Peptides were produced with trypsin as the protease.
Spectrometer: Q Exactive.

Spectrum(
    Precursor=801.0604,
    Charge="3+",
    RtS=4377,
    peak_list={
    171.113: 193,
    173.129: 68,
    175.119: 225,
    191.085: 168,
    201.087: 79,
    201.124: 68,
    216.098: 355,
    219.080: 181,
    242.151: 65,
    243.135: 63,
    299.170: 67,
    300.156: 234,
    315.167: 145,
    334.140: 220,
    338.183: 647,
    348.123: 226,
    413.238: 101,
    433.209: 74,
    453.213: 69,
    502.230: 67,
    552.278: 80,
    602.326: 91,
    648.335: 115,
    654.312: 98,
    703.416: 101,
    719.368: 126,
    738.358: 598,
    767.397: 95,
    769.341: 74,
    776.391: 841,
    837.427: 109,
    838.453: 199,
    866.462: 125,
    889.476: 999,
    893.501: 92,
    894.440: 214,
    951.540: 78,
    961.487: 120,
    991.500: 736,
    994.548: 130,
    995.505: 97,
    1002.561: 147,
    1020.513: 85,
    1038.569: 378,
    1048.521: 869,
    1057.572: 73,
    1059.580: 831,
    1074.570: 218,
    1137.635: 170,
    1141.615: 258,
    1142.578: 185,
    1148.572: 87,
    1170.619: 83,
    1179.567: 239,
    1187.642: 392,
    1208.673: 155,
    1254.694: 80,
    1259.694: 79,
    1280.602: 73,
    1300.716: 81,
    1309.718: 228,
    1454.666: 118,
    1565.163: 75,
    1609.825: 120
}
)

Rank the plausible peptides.
ADFVQSVSISSTMGPGVWVDYR (90%)

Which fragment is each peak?
175.119 is y1 | 315.167 is int VQS | 334.140 is b3 | 338.183 is y2 | 433.209 is b4 | 453.213 is y3 | 552.278 is y4 | 738.358 is y5 | 837.427 is y6 | 894.440 is y7 | 991.500 is y8 | 1048.521 is y9 | 1179.567 is y10 | 1280.602 is y11 | 1454.666 is y13
Likely co-fragmented peptide: VAELQGILGASATVDR/2 at m/z 800.44, with 171.113 is b2 | 300.156 is b3 | 413.238 is b4 | 648.335 is y6 | 719.368 is y7 | 776.391 is y8 | 889.476 is y9 | 1002.561 is y10 | 1059.580 is y11 | 1187.642 is y12 | 1300.716 is y13